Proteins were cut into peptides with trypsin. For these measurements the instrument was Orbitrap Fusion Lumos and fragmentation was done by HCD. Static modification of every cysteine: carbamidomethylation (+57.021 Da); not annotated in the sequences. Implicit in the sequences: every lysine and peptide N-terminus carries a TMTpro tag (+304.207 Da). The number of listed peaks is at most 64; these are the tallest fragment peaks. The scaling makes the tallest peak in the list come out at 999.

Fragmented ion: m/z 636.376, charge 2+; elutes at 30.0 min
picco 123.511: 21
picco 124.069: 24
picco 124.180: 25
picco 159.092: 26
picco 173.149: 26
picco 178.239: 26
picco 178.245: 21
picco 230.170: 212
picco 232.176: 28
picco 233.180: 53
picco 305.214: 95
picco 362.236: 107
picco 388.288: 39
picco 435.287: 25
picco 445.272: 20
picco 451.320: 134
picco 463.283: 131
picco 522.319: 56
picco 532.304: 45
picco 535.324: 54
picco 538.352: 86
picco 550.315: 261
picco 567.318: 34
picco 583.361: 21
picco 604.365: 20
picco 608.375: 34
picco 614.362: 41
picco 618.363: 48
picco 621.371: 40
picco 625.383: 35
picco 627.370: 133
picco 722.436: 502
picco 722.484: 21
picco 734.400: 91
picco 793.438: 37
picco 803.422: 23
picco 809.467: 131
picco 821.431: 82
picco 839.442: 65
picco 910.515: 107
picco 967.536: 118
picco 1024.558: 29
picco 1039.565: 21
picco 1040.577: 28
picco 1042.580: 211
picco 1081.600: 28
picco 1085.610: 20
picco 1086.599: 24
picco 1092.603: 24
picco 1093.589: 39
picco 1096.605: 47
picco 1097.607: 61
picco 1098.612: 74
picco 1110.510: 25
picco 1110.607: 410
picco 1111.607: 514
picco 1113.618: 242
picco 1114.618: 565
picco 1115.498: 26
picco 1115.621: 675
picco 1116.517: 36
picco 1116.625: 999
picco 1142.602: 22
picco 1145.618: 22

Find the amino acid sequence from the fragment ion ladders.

Precursor neutral mass is 1270.737 Da (m/z 636.376, charge state 2+).

y ladder from the C-terminus, baseline water + proton = 19.018:
y1 451.320: +432.302 = K(+304.21)
y2 538.352: +87.032 = S
y3 625.383: +87.031 = S
y4 722.436: +97.053 = P
y5 809.467: +87.031 = S
y6 910.515: +101.048 = T
Last y ion to whole peptide (MH+): 361.23 = G with the terminal +304.21

b ladder, read from the N-terminal end, beginning with a proton (1.007):
b1 362.236: +361.229 = G with the terminal +304.21
b2 463.283: +101.047 = T
b3 550.315: +87.032 = S
b5 734.400: +184.085 = possibly P + S
b6 821.431: +87.031 = S
Subtracting water and the last b ion from MH+: 432.30 = K(+304.21)

The matching sequence is GTSPSSK, which has a calculated mass of 1270.738 Da.

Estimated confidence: 99%
Identified fragments:
cleaved tag	305.214
b1	362.236
a2	435.287
b2-H2O	445.272
y1	451.320
b2	463.283
a3	522.319
b3-H2O	532.304
y2	538.352
b3	550.315
y3	625.383
parent-H2O^2+	627.370
y4	722.436
b5	734.400
a6	793.438
b6-H2O	803.422
y5	809.467
b6	821.431
y6	910.515